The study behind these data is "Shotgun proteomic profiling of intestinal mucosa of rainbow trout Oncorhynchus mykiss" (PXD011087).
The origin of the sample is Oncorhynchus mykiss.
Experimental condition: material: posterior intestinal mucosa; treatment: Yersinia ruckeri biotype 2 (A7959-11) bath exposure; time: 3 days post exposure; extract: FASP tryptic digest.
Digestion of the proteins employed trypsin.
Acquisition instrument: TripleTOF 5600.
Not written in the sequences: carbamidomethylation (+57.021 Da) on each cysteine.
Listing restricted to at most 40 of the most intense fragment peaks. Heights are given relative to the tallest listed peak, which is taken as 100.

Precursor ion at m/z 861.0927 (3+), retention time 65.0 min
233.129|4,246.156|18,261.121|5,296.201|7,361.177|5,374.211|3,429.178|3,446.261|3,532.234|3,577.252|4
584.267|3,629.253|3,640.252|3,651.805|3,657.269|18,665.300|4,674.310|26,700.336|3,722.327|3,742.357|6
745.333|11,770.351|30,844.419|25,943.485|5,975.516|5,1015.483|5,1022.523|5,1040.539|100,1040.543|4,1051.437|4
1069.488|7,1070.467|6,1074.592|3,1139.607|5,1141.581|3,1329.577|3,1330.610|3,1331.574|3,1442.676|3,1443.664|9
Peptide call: FNEEHIPDSPYLVPVVAPTDDAR (confident)
Molecular formula: C116H173N29O38
Theoretical neutral mass: 2580.2496 Da
Matched intensity: 75%
Residues the ladder does not order: F1-H5, P7-Y11, V16-A17, T19-D20, A22-R23
Marked peaks: 233.129: int. PY-CO; 246.156: y2+; 261.121: int. PY; 361.177: y3+; 374.211: int. PYL; 577.252: y5+; 657.269: b5+; 665.300: b11++; 674.310: y6+; 742.357: a6+; 770.351: b6+; 844.419: y8+; 943.485: y9+; 1022.523: y10-H2O+; 1040.539: y10+; 1051.437: b9-H2O+; 1139.607: y11+; 1329.577: b11+; 1442.676: b12+